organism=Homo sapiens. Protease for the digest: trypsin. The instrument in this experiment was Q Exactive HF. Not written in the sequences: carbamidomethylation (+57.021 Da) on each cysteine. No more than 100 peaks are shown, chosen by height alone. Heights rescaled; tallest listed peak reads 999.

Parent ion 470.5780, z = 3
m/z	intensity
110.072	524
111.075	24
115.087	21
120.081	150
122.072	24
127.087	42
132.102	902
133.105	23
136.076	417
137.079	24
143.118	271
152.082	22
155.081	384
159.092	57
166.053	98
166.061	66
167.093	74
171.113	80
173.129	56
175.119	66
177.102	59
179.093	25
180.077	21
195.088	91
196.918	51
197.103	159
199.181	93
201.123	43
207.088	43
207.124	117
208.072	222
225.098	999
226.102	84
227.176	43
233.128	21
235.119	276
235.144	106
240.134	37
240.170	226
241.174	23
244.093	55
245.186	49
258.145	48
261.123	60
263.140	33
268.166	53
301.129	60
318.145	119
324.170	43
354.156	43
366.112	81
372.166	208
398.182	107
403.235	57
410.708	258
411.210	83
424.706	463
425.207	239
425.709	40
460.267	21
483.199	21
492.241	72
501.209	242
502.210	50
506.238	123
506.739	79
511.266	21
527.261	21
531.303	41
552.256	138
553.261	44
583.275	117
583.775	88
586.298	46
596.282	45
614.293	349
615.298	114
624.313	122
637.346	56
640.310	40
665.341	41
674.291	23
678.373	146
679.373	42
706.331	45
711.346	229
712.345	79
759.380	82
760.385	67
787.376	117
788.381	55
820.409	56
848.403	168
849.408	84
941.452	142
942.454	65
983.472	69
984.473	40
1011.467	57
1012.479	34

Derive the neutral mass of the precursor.
The neutral mass is 1408.712 Da, from (m/z − 1.00728) × 3.

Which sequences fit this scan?
SHFELPHYPGLL, probability 0.99

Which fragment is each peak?
110.072 → imm H
111.075 → imm H M+1
120.081 → imm F
127.087 → internal-PG-CO
132.102 → y1
133.105 → y1 M+1
136.076 → imm Y
137.079 → imm Y M+1
143.118 → internal-GL-CO
155.081 → internal-PG
171.113 → internal-GL
197.103 → a2
207.088 → b2-H2O
207.124 → internal-PH-CO
225.098 → b2
226.102 → b2 M+1
227.176 → y2-H2O
233.128 → internal-YP-CO
235.119 → internal-PH
245.186 → y2
261.123 → internal-YP
268.166 → internal-PGL
301.129 → internal-HY
318.145 → internal-YPG
354.156 → b3-H2O
372.166 → b3
398.182 → internal-PHY
424.706 → b7(2+)
425.207 → b7(2+) M+1
425.709 → b7(2+) M+2
483.199 → b4-H2O
501.209 → b4
502.210 → b4 M+1
506.238 → b8(2+)
506.739 → b8(2+) M+1
511.266 → internal-LPHY
527.261 → internal-HFEL
552.256 → internal-PHYPG
553.261 → internal-PHYPG M+1
583.275 → b10(2+)
583.775 → b10(2+) M+1
586.298 → a5
596.282 → b5-H2O
614.293 → b5
615.298 → b5 M+1
665.341 → internal-PHYPGL
711.346 → b6
712.345 → b6 M+1
820.409 → a7
848.403 → b7
849.408 → b7 M+1
983.472 → a8
984.473 → a8 M+1
1011.467 → b8

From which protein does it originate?
Mucin-7 (MUC7, Q8TAX7), residues 41 to 52.

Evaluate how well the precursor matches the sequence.
Theoretical m/z = 470.5786, thus error = -1.3 ppm.

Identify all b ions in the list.
b2, b3, b4, b5, b6, b7, b8 and b10.

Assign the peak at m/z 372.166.
The annotation at m/z 372.166 is b3, which stands for the first 3 residues (SHF), charge 1+.